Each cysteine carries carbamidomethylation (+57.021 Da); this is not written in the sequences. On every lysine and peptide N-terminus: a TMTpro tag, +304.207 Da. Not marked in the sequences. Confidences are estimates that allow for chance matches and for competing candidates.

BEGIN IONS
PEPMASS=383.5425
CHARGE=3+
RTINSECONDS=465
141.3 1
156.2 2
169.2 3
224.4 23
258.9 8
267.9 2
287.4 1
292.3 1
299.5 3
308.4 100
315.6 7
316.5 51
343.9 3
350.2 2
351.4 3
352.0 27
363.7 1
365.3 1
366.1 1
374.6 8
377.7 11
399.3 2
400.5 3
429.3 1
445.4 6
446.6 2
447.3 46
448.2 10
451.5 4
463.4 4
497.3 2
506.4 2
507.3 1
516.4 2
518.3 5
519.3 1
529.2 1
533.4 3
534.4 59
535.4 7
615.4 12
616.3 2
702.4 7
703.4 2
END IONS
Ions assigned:
y1 156.2
y3 350.2
y4 447.3
y4(2+) 224.4
y5 518.3
y6 615.4
y6(2+) 308.4
y7(2+) 343.9
b2 463.4
b3 534.4
b4(2+) 316.5
b5 702.4
b5(2+) 352.0
b6(2+) 400.5
b2-18 445.4
a3 506.4
precursor-18(3+) 377.7
y4 M+1 448.2
y5 M+1 519.3
b3 M+1 535.4
y6 M+1 616.3
b5 M+1 703.4
Sequence: ASAPAPGHH (0.99)
Calculated mass: 1147.6059 Da
Precursor error: -0.2 ppm
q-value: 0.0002
Protein: ATP synthase F(0) complex subunit j, mitochondrial (ATP5MJ, P56378)
Protein positions: 50-58
Organism: Homo sapiens
Precursor neutral mass: 1147.606 Da
Stretches of unproven order: A1-S2, G7-H8

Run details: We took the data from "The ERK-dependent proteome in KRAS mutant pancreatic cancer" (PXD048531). The biological source of the sample is Homo sapiens. Sample conditions: material: cultured cells; health: pancreatic ductal adenocarcinoma (KRAS mutant); extract: total peptides (global proteome); multiplexed conditions: SCH772984 1 uM vs vehicle (DMSO), 1 h and 24 h; fraction: 8. The digest was prepared with trypsin. The instrument was Orbitrap Fusion Lumos, and the fragmentation method was CID. MS2 resolution: low (0.5 m/z tolerance).